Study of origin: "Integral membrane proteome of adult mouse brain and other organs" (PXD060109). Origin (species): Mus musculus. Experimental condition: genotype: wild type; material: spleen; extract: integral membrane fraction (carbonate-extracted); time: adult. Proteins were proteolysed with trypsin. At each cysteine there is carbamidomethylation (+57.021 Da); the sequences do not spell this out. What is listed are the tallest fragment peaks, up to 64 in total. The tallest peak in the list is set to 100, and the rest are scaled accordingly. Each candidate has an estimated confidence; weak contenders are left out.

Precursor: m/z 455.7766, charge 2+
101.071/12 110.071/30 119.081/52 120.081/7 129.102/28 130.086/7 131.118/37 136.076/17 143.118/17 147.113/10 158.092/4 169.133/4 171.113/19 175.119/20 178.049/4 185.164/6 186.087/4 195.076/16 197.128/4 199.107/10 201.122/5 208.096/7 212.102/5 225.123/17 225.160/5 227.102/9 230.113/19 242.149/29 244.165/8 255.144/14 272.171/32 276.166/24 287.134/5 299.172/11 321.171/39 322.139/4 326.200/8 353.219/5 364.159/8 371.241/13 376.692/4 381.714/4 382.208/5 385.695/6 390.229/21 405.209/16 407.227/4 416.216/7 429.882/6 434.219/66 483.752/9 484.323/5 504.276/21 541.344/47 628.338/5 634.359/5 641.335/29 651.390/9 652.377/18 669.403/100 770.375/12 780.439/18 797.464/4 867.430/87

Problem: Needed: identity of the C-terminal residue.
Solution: Arginine (R).

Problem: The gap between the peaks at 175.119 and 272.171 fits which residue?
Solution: Gap 97.052: proline (P), residue mass 97.053.

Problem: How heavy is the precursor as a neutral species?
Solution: A neutral mass of 909.539 Da follows from (m/z − 1.00728) × 2.

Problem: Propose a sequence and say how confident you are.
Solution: LQQGLVPR
Conf.: 0.99

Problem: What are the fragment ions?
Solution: 175.119 is y1; 272.171 is y2; 371.241 is y3; 484.323 is y4; 541.344 is y5; 669.403 is y6; 797.464 is y7; 242.149 is b2; 158.092 is y1-NH3; 255.144 is y2-NH3; 652.377 is y6-NH3; 780.439 is y7-NH3; 225.123 is b2-NH3; 299.172 is internal QGL; 101.071 is imm(Q)

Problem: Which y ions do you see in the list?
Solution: y1, y2, y3, y4, y5, y6 and y7.

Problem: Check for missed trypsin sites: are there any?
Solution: No missed sites.

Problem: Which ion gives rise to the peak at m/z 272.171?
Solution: The peak at m/z 272.171 belongs to y2, i.e. the last 2 residues (PR), charge 1+.